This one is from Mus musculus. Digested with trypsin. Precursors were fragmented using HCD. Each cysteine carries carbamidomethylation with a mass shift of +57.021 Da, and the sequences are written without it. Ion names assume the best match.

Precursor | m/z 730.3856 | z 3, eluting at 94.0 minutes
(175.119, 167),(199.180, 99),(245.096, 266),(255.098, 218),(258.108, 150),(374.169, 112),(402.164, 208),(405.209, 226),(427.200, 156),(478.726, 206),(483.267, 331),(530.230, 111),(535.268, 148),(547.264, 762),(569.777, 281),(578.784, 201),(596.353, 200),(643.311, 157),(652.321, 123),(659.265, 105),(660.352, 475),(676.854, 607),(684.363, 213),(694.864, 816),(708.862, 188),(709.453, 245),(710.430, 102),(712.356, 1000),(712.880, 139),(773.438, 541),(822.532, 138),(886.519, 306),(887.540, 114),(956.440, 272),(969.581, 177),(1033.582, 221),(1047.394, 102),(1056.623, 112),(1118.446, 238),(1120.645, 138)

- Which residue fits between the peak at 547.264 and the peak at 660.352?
  A difference of 113.088 is observed; it matches leucine or isoleucine (L/I), residue mass 113.084.

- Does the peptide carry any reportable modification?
  Yes, this peptide carries oxidation on M9 and oxidation on M17.

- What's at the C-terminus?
  R = arginine.

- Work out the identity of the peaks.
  {"175.119": "y1", "245.096": "int(PM(+15.99))", "405.209": "b8^2+", "478.726": "b9^2+", "483.267": "y4-CH4SO", "535.268": "b10^2+", "547.264": "y4", "569.777": "b11-H2O^2+", "578.784": "b11^2+", "596.353": "y5-CH4SO", "652.321": "b12^2+", "660.352": "y5", "684.363": "a7", "708.862": "b13^2+", "712.356": "b7", "773.438": "y6", "886.519": "y7", "956.440": "b9", "1033.582": "y8", "1056.623": "y9-CH4SO"}

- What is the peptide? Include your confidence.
  RPACGGLPM(+15.99)ISFLILPM(+15.99)QR
ID confidence: 99%
Lower-ranked matches: none found

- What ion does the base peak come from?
  The signal at m/z 712.356 corresponds to b7, namely the first 7 residues (RPACGGL), charge 1+.

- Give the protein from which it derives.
  Rho guanine nucleotide exchange factor 16 (Arhgef16, Q3U5C8), residues 412 to 430.